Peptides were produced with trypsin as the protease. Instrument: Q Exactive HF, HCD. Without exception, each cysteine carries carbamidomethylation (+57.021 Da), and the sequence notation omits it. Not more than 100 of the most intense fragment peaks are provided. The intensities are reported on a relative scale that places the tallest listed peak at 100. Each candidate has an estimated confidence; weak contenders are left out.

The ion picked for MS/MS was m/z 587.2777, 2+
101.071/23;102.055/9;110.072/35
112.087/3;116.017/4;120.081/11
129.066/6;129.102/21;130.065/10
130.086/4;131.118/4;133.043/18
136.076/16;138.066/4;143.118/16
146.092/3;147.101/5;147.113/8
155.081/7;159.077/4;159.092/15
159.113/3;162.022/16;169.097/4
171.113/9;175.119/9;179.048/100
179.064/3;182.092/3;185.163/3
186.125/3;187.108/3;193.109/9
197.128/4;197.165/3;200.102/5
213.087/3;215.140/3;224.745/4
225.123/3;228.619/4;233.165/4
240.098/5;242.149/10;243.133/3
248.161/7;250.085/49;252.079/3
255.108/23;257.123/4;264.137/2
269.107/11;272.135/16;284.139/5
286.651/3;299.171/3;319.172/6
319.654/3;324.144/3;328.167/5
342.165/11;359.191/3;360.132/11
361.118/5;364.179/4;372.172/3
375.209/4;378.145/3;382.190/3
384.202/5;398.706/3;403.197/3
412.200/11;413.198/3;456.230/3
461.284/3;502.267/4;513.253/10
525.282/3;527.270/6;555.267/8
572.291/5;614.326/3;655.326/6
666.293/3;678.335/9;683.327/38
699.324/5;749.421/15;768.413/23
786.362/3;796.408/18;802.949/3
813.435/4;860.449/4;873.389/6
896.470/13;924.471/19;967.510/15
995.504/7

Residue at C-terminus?
Cysteine, written C.

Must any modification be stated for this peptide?
No reportable modification.

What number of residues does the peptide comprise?
It contains 9 residues.

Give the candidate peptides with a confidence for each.
DRPWQIQAC, 0.99

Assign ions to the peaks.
[(179.05, "y1+"), (250.09, "y2+"), (378.15, "y3+"), (272.14, "b2+"), (555.27, "b4+"), (683.33, "b5+"), (342.17, "b5++"), (796.41, "b6+"), (398.71, "b6++"), (924.47, "b7+"), (995.50, "b8+"), (360.13, "y3-H2O+"), (361.12, "y3-NH3+"), (255.11, "b2-NH3+"), (666.29, "b5-NH3+"), (527.27, "a4+"), (655.33, "a5+"), (768.41, "a6+"), (896.47, "a7+"), (967.51, "a8+"), (412.20, "int PWQ"), (525.28, "int PWQI"), (101.07, "Imm-Q"), (112.09, "Imm-R-NH3"), (133.04, "Imm-C(cam)"), (159.09, "Imm-W")]

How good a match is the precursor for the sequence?
A theoretical m/z of 587.2771 puts the error at +1.0 ppm.

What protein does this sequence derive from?
ADP-ribosylation factor-like protein 3 (ARL3, A8ISN6), residues 149 to 157.

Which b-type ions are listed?
b2, b4, b5, b6, b7 and b8.

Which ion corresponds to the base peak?
The signal at m/z 179.048 is annotated y1+: the last residue (C), charge 1+.